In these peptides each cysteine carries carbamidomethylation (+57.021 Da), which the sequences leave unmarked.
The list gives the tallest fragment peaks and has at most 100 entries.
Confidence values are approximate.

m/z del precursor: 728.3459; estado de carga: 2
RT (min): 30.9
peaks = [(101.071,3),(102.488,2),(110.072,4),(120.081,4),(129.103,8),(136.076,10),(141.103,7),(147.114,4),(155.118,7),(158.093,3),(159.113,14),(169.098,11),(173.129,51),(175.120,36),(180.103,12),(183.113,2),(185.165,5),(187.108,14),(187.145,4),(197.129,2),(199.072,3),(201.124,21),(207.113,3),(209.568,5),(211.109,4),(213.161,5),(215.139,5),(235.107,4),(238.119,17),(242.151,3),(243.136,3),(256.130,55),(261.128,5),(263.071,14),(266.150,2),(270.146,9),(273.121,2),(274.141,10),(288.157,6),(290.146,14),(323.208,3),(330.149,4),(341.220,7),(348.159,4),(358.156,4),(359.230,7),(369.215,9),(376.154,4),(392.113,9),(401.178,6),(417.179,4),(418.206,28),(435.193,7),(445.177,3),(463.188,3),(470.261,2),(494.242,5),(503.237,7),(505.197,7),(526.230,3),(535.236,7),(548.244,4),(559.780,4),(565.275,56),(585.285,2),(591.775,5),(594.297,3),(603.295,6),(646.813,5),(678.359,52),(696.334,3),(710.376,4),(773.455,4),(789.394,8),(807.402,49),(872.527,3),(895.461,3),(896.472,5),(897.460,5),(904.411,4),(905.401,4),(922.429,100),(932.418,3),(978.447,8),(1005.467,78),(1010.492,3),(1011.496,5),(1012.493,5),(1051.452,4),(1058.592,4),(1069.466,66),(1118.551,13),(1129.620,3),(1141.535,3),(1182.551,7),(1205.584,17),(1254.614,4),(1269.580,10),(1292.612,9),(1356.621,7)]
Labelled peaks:
- y1, 175.12
- y2, 290.15
- y3, 418.21
- y4, 565.28
- y5, 678.36
- y6, 807.40
- y7, 922.43
- y8, 1069.47
- y8^2+, 535.24
- y9, 1182.55
- y9^2+, 591.78
- y10, 1269.58
- y11, 1356.62
- b2, 187.11
- b3, 274.14
- y1-17, 158.09
- y2-17, 273.12
- y3-17, 401.18
- y4-17, 548.24
- y6-18, 789.39
- y7-18, 904.41
- y7-17, 905.40
- y8-64, 1005.47
- y8-18, 1051.45
- y8-64^2+, 503.24
- y8-18^2+, 526.23
- y9-64, 1118.55
- y9-64^2+, 559.78
- y10-64, 1205.58
- y11-64, 1292.61
- b2-18, 169.10
- b3-18, 256.13
- b4-18, 369.22
- b5-64, 470.26
- a2, 159.11
- SI-28 internal, 173.13
- SI-18 internal, 183.11
- SI internal, 201.12
- EL-28 internal, 215.14
- EL internal, 243.14
- IM(+15.99) internal, 261.13
- M(+15.99)D internal, 263.07
- SSI-18 internal, 270.15
- SSI internal, 288.16
- SIM(+15.99)-18 internal, 330.15
- SIM(+15.99) internal, 348.16
- IM(+15.99)D internal, 376.15
- M(+15.99)DE internal, 392.11
- SSIM(+15.99) internal, 435.19
- SIM(+15.99)D internal, 463.19
- IM(+15.99)DE internal, 505.20
- immonium Q, 101.07
- immonium F, 120.08
Likeliest peptide: VSSIM(+15.99)DELFQDR
Estimated confidence: almost certain, 99%
Modifications: oxidation on M5 | Calculated mass: 1454.6711 Da | Precursor error: +4.2 ppm | Explained intensity: 80% | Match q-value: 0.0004 | Stretches of unproven order: none

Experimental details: The specimen is from Ursus arctos arctos. Sample details: material: blood plasma (EDTA); extract: 50K MWCO filter permeate. Protein cleavage by trypsin. Tandem mass spectra were obtained on Q Exactive HF by means of HCD fragmentation.